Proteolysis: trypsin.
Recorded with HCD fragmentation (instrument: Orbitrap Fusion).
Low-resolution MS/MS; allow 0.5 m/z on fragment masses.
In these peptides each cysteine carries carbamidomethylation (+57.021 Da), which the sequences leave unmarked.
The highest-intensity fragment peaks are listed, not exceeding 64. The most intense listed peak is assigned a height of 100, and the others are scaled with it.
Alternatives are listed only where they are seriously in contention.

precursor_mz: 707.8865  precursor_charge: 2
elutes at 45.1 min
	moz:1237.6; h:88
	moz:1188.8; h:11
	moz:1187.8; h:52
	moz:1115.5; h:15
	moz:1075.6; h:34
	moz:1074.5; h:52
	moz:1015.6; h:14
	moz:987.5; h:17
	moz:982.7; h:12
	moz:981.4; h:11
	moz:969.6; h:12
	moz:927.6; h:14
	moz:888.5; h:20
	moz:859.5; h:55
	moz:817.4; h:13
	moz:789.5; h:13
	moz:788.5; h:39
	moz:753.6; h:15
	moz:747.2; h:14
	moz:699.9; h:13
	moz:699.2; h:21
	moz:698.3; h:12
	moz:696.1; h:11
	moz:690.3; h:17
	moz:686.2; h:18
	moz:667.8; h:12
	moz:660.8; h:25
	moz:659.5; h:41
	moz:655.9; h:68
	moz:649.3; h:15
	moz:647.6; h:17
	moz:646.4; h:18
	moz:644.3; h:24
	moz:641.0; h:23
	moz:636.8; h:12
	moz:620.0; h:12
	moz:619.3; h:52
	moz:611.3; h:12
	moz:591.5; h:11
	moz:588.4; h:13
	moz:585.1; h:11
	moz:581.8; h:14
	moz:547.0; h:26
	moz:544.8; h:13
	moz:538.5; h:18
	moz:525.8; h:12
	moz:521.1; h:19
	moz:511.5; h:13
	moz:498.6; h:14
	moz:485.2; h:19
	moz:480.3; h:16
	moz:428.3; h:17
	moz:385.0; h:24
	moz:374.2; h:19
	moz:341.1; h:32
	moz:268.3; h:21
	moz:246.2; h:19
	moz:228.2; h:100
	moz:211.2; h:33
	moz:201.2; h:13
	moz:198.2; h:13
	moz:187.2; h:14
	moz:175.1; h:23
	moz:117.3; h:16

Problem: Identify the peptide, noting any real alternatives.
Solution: VQLSQAEATIQAR
Match probability: 0.99
Other candidates: none close

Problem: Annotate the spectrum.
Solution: 175.1: y1; 211.2: b2-NH3; 228.2: b2; 246.2: y2; 341.1: b3; 374.2: y3; 428.3: b4; 588.4: y5; 659.5: y6; 699.2: p-H2O^2; 788.5: y7; 789.5: y7 iso1; 859.5: y8; 969.6: y9-H2O; 987.5: y9; 1074.5: y10; 1075.6: y10 iso1; 1187.8: y11; 1188.8: y11 iso1

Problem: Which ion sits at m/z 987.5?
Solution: The peak at m/z 987.5 comes from y9, that is, the last 9 residues (QAEATIQAR), charge 1+.

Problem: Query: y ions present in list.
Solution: y1, y2, y3, y5, y6, y7, y8, y9, y10 and y11.

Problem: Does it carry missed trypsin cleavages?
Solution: No site was missed.

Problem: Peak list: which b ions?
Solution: b2, b3 and b4.